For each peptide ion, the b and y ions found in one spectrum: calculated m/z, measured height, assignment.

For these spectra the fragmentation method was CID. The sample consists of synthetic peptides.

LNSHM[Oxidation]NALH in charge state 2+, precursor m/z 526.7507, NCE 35
156.0768(41%) (y1)|226.6162(9%) (b4++)|
228.1343(12%) (b2)|269.1608(9%) (y2)|
300.1339(9%) (b5++)|301.1418(3%) (y5++)|
315.1663(6%) (b3)|340.1979(9%) (y3)|
369.6712(15%) (y6++)|392.6740(6%) (b7++)|
413.1872(76%) (y7++)|449.2160(9%) (b8++)|
452.2252(18%) (b4)|454.2408(18%) (y4)|
470.2087(59%) (y8++)|599.2606(12%) (b5)|
601.2762(29%) (y5)|713.3035(59%) (b6)|
738.3351(18%) (y6)|784.3406(15%) (b7)|
825.3672(35%) (y7)|897.4247(100%) (b8)

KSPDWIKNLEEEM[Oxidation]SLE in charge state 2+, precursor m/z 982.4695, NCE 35
348.1765(5%) (y3)|428.2140(22%) (b4)|
485.2613(5%) (b8++)|495.2119(8%) (y4)|
541.8033(5%) (b9++)|606.3246(8%) (b10++)|
614.2933(12%) (b5)|624.2545(8%) (y5)|
670.8459(5%) (b11++)|727.3774(48%) (b6)|
735.3672(18%) (b12++)|753.2971(10%) (y6)|
768.8661(8%) (y12++)|808.8849(25%) (b13++)|
826.3796(8%) (y13++)|852.4009(30%) (b14++)|
855.4723(35%) (b7)|874.9060(38%) (y14++)|
882.3397(15%) (y7)|908.9429(100%) (b15++)|
918.4220(25%) (y15++)|969.5153(5%) (b8)|
995.4238(5%) (y8)|1082.5994(35%) (b9)|
1109.4667(12%) (y9)|1211.6418(40%) (b10)|
1237.5616(52%) (y10)|1340.6844(35%) (b11)|
1350.6458(18%) (y11)|1469.7271(27%) (b12)|
1536.7251(38%) (y12)|1748.8047(10%) (y14)|
1835.8368(2%) (y15)

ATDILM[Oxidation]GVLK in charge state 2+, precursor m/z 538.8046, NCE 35
173.0921(9%) (b2)|260.1969(20%) (y2)|
288.1190(24%) (b3)|359.2653(3%) (y3)|
401.2031(26%) (b4)|416.2867(34%) (y4)|
452.7622(16%) (y8++)|503.2861(17%) (y9++)|
514.2871(17%) (b5)|563.3221(41%) (y5)|
661.3225(20%) (b6)|676.4062(100%) (y6)|
718.3440(3%) (b7)|789.4903(23%) (y7)|
817.4124(20%) (b8)|904.5172(60%) (y8)|
930.4965(20%) (b9)

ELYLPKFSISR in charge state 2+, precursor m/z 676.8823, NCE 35
243.1339(4%) (b2)|369.2189(2%) (y6++)|
406.1973(14%) (b3)|417.7452(13%) (y7++)|
446.2524(2%) (b7++)|462.2671(6%) (y4)|
474.2873(10%) (y8++)|519.2813(4%) (b4)|
546.3104(5%) (b9++)|555.8190(20%) (y9++)|
589.8264(1%) (b10++)|609.3355(11%) (y5)|
612.3610(11%) (y10++)|737.4304(3%) (y6)|
834.4832(100%) (y7)|891.4974(2%) (b7)|
947.5673(12%) (y8)|1110.6306(7%) (y9)|
1178.6456(2%) (b10)

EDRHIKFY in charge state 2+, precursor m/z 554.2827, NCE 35
182.0812(16%) (y1)|269.6221(4%) (b4++)|
326.1641(2%) (b5++)|329.1496(53%) (y2)|
354.1974(1%) (y5++)|390.2116(39%) (b6++)|
401.1779(5%) (b3)|432.2480(38%) (y6++)|
457.2445(29%) (y3)|463.7458(100%) (b7++)|
489.7614(18%) (y7++)|538.2368(18%) (b4)|
570.3286(6%) (y4)|651.3209(35%) (b5)|
707.3875(4%) (y5)|779.4158(66%) (b6)|
926.4843(6%) (b7)